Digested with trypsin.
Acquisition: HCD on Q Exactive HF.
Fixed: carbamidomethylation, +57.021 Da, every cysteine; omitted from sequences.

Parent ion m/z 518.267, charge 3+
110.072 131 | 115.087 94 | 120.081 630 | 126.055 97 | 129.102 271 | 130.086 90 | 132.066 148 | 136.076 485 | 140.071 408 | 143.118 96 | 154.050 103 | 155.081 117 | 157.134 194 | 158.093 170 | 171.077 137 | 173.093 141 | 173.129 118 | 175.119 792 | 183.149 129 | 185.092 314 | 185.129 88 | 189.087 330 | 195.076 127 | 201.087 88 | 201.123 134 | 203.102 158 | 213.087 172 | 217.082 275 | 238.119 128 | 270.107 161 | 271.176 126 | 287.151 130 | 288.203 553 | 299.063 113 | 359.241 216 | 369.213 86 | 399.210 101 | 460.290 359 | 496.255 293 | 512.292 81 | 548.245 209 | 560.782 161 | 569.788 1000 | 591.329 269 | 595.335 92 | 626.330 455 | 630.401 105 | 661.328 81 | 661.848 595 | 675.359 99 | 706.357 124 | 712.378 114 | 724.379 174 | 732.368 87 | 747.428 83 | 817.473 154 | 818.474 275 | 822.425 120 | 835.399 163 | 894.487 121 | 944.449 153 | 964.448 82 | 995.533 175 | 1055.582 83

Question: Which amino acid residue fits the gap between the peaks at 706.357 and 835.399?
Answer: Measured gap 129.042 versus residue mass 129.043: a match to glutamate (E).

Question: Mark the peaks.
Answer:
120.081,immonium F
155.081,internal TA-H2O
157.134,internal AL-CO
158.093,y1-NH3
173.093,internal TA
175.119,y1
185.129,internal AL
203.102,a2
213.087,b2-H2O
271.176,y2-NH3
288.203,y2
359.241,y3
460.290,y4
496.255,y8^2
548.245,internal FRED
560.782,y9-H2O^2
569.788,y9^2
591.329,y5
626.330,y10^2
661.848,y11^2
706.357,y6
712.378,y12^2
835.399,y7
944.449,b8-H2O

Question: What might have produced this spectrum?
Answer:
1. ETALFREDMTALR: almost certain

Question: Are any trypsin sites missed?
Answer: Yes: after R6 (1 in all).

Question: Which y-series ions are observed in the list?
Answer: y1, y2, y3, y4, y5, y6, y7, y8, y9, y10, y11 and y12.